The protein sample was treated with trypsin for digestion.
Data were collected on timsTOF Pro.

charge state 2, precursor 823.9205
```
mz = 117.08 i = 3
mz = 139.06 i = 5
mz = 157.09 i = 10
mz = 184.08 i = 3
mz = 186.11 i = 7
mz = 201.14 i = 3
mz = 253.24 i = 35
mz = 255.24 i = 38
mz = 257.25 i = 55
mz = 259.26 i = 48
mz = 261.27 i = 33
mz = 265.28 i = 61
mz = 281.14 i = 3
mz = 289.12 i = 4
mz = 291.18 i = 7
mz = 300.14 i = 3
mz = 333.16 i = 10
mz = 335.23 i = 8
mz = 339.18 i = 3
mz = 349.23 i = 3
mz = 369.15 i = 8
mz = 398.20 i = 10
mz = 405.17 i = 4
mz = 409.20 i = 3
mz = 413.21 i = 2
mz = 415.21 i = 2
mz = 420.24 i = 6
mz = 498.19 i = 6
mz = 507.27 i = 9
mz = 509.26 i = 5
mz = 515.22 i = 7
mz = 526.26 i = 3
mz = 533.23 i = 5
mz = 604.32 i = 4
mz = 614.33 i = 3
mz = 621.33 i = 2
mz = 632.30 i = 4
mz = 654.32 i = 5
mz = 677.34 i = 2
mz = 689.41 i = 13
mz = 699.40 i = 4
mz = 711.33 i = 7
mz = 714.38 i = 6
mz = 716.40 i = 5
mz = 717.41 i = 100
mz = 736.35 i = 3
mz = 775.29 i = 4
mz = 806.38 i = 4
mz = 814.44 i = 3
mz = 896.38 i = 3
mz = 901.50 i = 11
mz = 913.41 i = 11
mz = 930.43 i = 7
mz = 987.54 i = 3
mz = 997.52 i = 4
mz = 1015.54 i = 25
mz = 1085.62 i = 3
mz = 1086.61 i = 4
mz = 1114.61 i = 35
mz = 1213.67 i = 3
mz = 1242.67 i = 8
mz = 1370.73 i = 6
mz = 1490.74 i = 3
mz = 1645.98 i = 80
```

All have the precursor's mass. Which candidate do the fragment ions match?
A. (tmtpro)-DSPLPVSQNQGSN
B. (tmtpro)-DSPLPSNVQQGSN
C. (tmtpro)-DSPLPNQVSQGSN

Answer: B
Looking at matched b and y ions, we get 8 for A, 11 for B and 8 for C.

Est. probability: 0.99
Peak annotations: 405.17 y4 | 533.23 y5 | 632.30 y6 | 930.43 y9 | 507.27 b2 | 717.41 b4 | 901.50 b6 | 1015.54 b7 | 1114.61 b8 | 1242.67 b9 | 1370.73 b10 | 515.22 y5-H2O | 913.41 y9-NH3 | 699.40 b4-H2O | 997.52 b7-H2O | 689.41 a4 | 987.54 a7 | 1086.61 a8 | 398.20 PSNV internal | 526.26 PSNVQ internal | 654.32 PSNVQQ internal